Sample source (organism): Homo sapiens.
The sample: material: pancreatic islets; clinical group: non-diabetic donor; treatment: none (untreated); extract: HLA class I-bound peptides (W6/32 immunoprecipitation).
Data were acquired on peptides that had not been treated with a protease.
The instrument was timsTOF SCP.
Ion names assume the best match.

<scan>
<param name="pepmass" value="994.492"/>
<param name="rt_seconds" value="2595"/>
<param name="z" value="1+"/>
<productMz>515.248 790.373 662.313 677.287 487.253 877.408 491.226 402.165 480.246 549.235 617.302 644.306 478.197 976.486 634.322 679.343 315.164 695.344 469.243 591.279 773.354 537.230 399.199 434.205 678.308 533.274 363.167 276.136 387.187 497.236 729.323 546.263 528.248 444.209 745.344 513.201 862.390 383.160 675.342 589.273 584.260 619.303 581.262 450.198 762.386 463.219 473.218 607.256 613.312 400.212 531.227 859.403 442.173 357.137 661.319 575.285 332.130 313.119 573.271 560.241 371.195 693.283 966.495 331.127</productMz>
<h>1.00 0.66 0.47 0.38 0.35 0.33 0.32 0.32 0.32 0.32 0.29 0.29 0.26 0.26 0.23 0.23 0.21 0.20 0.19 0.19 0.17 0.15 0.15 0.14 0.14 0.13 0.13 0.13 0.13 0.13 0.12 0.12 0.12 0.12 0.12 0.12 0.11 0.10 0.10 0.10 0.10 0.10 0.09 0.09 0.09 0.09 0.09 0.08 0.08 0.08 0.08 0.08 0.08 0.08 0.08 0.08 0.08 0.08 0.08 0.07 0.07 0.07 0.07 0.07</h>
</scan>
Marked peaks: y4 480.246, y7 +SGA 695.344, b4 387.187, b5 +G 444.209, b6 +A 515.248, b7 +F 662.313, b8 +Q 790.373, b9 +S 877.408, y3-H2O 315.164, y5-H2O 533.274, y6-NH3 591.279, y7-NH3 678.308, b6-H2O 497.236, b7-H2O 644.306, b8-NH3 773.354, b9-H2O 859.403, a6 487.253, a7 634.322, a8 762.386, precursor-H2O 976.486, internal FQ 276.136, internal DSGA 331.127, internal FQS 363.167, internal AFQS 434.205
Proposed peptide: ALDSGAFQSV
Assignment confidence: near certain
Other possibilities: -
Formula: C43H67N11O16; Calculated mass: 993.4767 Da; Matched intensity: 53%; Cleavages seen: 7 of 9; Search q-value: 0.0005; From protein: N-acylneuraminate cytidylyltransferase (CMAS, Q8NFW8); Species: Homo sapiens; Order not shown by the fragments: A1-D3